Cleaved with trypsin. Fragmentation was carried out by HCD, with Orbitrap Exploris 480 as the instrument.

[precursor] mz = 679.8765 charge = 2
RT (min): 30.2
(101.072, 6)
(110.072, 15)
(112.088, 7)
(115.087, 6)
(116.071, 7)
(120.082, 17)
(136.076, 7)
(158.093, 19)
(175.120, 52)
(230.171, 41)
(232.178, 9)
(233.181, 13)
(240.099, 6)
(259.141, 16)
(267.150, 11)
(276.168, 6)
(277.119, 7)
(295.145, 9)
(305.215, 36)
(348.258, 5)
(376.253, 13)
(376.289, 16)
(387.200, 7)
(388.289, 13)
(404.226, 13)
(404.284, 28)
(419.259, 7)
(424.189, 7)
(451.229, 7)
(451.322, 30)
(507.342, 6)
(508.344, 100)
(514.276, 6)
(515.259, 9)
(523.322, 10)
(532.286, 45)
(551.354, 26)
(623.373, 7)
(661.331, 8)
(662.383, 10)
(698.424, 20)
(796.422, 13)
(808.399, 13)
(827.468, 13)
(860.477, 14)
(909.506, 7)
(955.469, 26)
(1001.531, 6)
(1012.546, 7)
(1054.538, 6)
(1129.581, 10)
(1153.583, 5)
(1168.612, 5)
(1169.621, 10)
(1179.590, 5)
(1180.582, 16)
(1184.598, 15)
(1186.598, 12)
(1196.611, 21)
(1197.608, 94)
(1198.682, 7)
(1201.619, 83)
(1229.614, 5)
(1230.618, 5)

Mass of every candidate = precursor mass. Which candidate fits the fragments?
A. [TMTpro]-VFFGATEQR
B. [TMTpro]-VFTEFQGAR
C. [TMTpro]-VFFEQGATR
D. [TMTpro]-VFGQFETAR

C = [TMTpro]-VFFEQGATR.

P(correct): 0.99
Peak assignments:
- immonium Q, 101.072
- immonium R-NH3, 112.088
- immonium F, 120.082
- y1-NH3, 158.093
- y1, 175.120
- y2-NH3, 259.141
- y2, 276.168
- cleaved tag, 305.215
- a1, 376.289
- y4-NH3, 387.200
- y4, 404.226
- b1, 404.284
- internal FFE, 424.189
- y5-H2O, 514.276
- y5-NH3, 515.259
- y5, 532.286
- b2, 551.354
- y6, 661.331
- b3, 698.424
- y7, 808.399
- b4, 827.468
- y8, 955.469
- b6, 1012.546